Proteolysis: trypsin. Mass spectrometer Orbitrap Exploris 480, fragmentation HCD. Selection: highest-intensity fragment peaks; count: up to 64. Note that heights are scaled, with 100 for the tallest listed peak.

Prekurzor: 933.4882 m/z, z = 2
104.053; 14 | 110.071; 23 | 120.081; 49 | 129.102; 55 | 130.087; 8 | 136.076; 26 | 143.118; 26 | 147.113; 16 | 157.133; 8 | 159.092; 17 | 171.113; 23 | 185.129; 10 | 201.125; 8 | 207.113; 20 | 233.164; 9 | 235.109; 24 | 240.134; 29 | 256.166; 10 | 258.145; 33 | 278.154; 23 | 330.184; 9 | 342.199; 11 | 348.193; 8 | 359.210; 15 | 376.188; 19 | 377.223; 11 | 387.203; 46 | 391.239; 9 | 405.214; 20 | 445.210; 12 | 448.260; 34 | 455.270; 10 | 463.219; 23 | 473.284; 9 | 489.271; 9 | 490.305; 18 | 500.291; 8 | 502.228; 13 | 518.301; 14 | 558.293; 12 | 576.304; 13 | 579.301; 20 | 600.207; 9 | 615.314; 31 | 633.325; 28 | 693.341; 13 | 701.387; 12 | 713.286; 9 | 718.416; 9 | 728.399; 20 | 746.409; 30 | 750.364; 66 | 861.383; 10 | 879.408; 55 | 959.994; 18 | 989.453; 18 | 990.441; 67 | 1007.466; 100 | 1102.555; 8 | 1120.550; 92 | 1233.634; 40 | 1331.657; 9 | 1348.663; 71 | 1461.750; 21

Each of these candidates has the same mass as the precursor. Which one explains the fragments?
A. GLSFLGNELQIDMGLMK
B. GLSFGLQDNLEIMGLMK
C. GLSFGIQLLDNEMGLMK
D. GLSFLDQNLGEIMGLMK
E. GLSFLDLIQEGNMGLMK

E

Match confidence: very likely, 90%
Fragment matches:
M immonium	104.05
F immonium	120.08
y1-H2O	129.10
y1-NH3	130.09
a2	143.12
y1	147.11
b2	171.11
internal LS	201.13
internal SF-CO	207.11
internal SF	235.11
b3-H2O	240.13
b3	258.15
y2	278.15
internal LSF-H2O	330.18
internal LSF	348.19
internal FLD	376.19
b4-H2O	387.20
y3	391.24
b4	405.21
y4	448.26
internal SFLD	463.22
internal FLDL	489.27
a5	490.31
b5-H2O	500.29
b5	518.30
y5	579.30
b6-H2O	615.31
b6	633.33
y6	693.34
a7	718.42
b7-H2O	728.40
b7	746.41
y7	750.36
y8	879.41
y9-H2O	989.45
y9-NH3	990.44
y9	1007.47
y10	1120.55
y11	1233.63
y12	1348.66
y13	1461.75